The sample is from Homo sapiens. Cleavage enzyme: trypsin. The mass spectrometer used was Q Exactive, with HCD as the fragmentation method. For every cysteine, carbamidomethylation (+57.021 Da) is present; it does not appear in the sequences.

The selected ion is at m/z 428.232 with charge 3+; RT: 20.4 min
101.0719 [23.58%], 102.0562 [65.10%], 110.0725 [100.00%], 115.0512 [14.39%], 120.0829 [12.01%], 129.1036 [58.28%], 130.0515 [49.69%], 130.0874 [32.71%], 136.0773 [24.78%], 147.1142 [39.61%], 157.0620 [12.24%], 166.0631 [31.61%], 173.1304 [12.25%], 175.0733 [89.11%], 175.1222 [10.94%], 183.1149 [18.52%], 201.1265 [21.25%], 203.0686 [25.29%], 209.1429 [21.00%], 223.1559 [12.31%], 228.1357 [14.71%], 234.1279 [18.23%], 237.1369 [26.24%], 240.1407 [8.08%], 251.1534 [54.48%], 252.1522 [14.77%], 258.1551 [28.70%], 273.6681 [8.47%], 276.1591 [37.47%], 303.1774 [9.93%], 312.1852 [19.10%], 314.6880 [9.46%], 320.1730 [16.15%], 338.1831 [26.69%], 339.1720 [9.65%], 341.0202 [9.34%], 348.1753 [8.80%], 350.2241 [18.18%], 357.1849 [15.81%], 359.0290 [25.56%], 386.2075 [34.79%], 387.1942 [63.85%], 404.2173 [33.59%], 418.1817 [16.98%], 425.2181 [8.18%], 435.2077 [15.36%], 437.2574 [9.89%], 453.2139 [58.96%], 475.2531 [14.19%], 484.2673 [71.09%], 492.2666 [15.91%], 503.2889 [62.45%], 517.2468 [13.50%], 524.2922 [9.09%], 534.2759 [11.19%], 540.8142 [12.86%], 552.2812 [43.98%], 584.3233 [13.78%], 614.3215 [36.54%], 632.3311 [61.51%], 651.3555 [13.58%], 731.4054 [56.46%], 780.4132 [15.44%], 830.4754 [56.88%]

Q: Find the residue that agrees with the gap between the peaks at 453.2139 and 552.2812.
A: Measured gap 99.0673 versus residue mass 99.0684: a match to valine (V).

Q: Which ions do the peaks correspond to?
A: 147.1142 y1, 276.1591 y2, 404.2173 y3, 503.2889 y4, 252.1522 y4^2, 632.3311 y5, 731.4054 y6, 830.4754 y7, 484.2673 y8^2, 540.8142 y9^2, 584.3233 y10^2, 203.0686 b2, 453.2139 b4, 552.2812 b5, 651.3555 b6, 129.1036 y1-H2O, 130.0874 y1-NH3, 386.2075 y3-H2O, 387.1942 y3-NH3, 614.3215 y5-H2O, 435.2077 b4-H2O, 534.2759 b5-H2O, 175.0733 a2, 425.2181 a4, 524.2922 a5, 173.1304 internal SI-CO, 183.1149 internal SI-H2O, 201.1265 internal SI, 209.1429 internal HV-CO, 223.1559 internal IH-CO, 228.1357 internal VQ, 237.1369 internal HV, 251.1534 internal IH, 320.1730 internal SIH-H2O, 338.1831 internal SIH, 350.2241 internal IHV, 437.2574 internal SIHV, 101.0719 imm(Q), 102.0562 imm(E), 110.0725 imm(H)

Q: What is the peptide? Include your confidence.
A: {"DSIHVVEVQEK": "99%"}

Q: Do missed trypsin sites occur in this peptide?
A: No missed cleavages.